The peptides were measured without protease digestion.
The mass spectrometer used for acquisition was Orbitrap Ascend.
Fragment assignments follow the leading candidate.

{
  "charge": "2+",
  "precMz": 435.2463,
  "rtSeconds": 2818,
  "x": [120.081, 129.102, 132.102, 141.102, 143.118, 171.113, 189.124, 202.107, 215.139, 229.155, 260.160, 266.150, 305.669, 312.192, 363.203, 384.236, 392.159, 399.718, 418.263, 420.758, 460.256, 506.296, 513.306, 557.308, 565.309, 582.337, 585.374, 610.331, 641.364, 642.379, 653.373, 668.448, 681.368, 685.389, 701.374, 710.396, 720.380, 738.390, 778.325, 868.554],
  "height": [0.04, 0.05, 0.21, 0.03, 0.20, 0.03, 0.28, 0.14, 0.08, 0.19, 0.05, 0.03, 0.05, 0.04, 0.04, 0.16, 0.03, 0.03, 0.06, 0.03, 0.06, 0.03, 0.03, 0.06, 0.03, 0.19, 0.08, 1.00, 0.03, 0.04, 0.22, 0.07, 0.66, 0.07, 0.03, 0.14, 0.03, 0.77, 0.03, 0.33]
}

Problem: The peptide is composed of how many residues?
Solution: Residues: 9.

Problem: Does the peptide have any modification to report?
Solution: No, none to report.

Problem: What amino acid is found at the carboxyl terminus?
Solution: Leucine or isoleucine [L/I].

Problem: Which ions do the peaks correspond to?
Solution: y1 = 132.102; y2 = 189.124; y3 = 260.160; b4 = 384.236; b6 = 610.331; b6++ = 305.669; b7 = 681.368; b8 = 738.390; y2-H2O = 171.113; b8-H2O = 720.380; a6 = 582.337; a7 = 653.373; a8 = 710.396

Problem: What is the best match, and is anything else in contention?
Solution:
#1 RLGGPEAGL [0.99]

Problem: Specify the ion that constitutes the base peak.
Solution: Identity of m/z 610.331: b6 - the first 6 residues (RLGGPE), charge 1+.

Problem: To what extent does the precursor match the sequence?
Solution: The calculated value is m/z 435.2456, and the resulting error is +1.6 ppm.

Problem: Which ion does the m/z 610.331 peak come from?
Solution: The ion observed at m/z 610.331 is b6. It represents the first 6 residues (RLGGPE), charge 1+.